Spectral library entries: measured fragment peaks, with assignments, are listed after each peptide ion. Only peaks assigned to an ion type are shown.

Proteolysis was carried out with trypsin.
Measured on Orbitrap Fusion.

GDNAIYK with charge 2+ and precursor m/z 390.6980
86.0963;160 imm(L/I)
87.0551;182 imm(N)
88.0391;55 imm(D)
129.1020;431 y1-H2O
130.0860;344 y1-NH3
136.0753;247 imm(Y)
145.0604;296 a2
147.1124;721 y1
173.0552;350 b2
269.0876;62 b3-H2O
287.0982;95 b3
292.1651;141 y2-H2O
299.1710;217 int. NAI
310.1756;999 y2
330.1400;86 a4
340.1247;63 b4-H2O
358.1350;130 b4
381.6948;45 prec-H2O++
423.2595;258 y3
494.2966;274 y4
591.3118;185 y5-NH3
608.3386;378 y5
Confidence in the match: 0.99

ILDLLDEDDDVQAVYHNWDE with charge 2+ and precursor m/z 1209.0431
199.1797;173 a2
201.1226;79 int. LD-CO
227.1745;178 b2
229.1175;127 int. LD
245.0751;24 y2-H2O
252.1079;36 int. HN
273.1324;34 int. YH-CO
301.1289;123 int. YH
314.2052;24 a3
342.2015;999 b3
400.1975;28 int. VYH
415.1710;53 int. YHN
427.2906;220 a4
437.2747;27 b4-H2O
455.2854;419 b4
457.2278;78 int. DLLD
471.2400;41 int. LLDE
473.1891;27 int. LDED
540.3749;80 a5
553.2119;32 int. HNWD
563.2081;53 y4
568.3698;97 b5
601.2505;29 int. YHNW
683.3984;79 b6
700.2687;189 y5
812.4294;51 b7
845.3156;36 y6-H2O
863.3284;330 y6
927.4566;27 b8
962.3986;180 y7
1016.4120;33 y8-NH3
1033.4326;224 y8
1042.4904;35 b9
1143.4888;73 y9-H2O
1144.4684;158 y9-NH3
1157.5056;68 b10
1161.4921;95 y9
1238.5692;25 b11-H2O
1260.5688;61 y10
1375.5814;58 y11
1490.6078;49 y12
1588.6360;27 y13-NH3
1605.6357;83 y13
1716.6793;28 y14-H2O
1734.6708;54 y14
1832.6791;33 y15-NH3
1849.6958;135 y15
1962.7729;54 y16
Confidence in the match: 0.99

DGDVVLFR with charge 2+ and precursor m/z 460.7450
120.0803;67 imm(F)
145.0600;109 a2
171.1485;37 int. VV-CO
173.0548;225 b2
175.1181;164 y1
187.1069;86 int. DV-CO
199.1432;36 int. VV
213.1592;22 int. VL
215.1016;34 int. DV
270.0712;72 b3-H2O
272.1246;21 int. GDV
288.0818;700 b3
305.1602;85 y2-NH3
322.1865;167 y2
359.1555;106 a4
369.1383;30 b4-H2O
387.1503;114 b4
418.2449;29 y3-NH3
435.2704;564 y3
486.2159;21 b5
517.3110;27 y4-NH3
534.3389;999 y4
633.4068;341 y5
748.4327;133 y6
Confidence in the match: 0.99